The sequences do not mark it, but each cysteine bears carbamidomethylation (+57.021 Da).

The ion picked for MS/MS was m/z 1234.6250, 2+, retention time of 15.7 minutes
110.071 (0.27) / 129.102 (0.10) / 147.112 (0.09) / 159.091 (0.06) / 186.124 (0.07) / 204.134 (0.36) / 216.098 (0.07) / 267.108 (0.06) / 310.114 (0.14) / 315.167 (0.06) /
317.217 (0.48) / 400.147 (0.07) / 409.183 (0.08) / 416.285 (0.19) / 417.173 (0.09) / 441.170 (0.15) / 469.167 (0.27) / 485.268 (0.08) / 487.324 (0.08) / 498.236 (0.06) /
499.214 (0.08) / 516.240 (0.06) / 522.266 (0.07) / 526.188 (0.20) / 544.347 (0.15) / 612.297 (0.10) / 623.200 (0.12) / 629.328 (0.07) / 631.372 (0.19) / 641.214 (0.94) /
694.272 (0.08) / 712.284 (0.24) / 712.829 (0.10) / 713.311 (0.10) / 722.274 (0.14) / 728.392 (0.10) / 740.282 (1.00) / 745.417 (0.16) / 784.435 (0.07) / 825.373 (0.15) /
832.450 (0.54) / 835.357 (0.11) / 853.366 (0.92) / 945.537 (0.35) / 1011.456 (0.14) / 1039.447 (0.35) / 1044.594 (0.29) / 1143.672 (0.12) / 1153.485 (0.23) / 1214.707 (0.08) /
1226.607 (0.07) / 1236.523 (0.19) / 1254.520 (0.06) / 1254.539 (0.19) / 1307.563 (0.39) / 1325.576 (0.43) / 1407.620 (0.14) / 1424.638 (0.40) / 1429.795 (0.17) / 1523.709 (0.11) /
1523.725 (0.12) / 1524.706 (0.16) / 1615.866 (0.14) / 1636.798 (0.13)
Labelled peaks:
147.112 → y1
204.134 → y2
317.217 → y3
416.285 → y4
487.324 → y5
544.347 → y6
631.372 → y7
745.417 → y8
832.450 → y9
945.537 → y10
1044.594 → y11
1143.672 → y12
1214.707 → y13
1429.795 → y15
1615.866 → y16
469.167 → b4
526.188 → b5
641.214 → b6
740.282 → b7
853.366 → b8
1039.447 → b9
1153.485 → b10
1254.539 → b11
1325.576 → b12
1424.638 → b13
712.829 → b13++
1523.709 → b14
1636.798 → b15
129.102 → y1-H2O
186.124 → y2-H2O
728.392 → y8-NH3
623.200 → b6-H2O
722.274 → b7-H2O
835.357 → b8-H2O
1236.523 → b11-H2O
1307.563 → b12-H2O
1407.620 → b13-NH3
441.170 → a4
712.284 → a7
825.373 → a8
1011.456 → a9
216.098 → int. NT
267.108 → int. EH
310.114 → int. HGD
315.167 → int. ISN
409.183 → int. HGDV
110.071 → imm. H
159.091 → imm. W
1524.706 → b14 isotope
Putative IDs:
- DSEHGDVLWNTAVVISNSGAVLGK: 0.99
Monoisotopic mass: 2467.2343 Da | Precursor mass error: +0.5 ppm | Explained intensity: 91% | Bond coverage: 20 of 23 | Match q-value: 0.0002 | Neutral mass: 2467.235 Da | Residues whose order the peaks leave open: D1-H4

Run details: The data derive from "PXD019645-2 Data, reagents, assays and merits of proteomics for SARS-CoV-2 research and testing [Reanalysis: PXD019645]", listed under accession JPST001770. Digestion of the proteins employed trypsin. Data were collected on Orbitrap Fusion Lumos.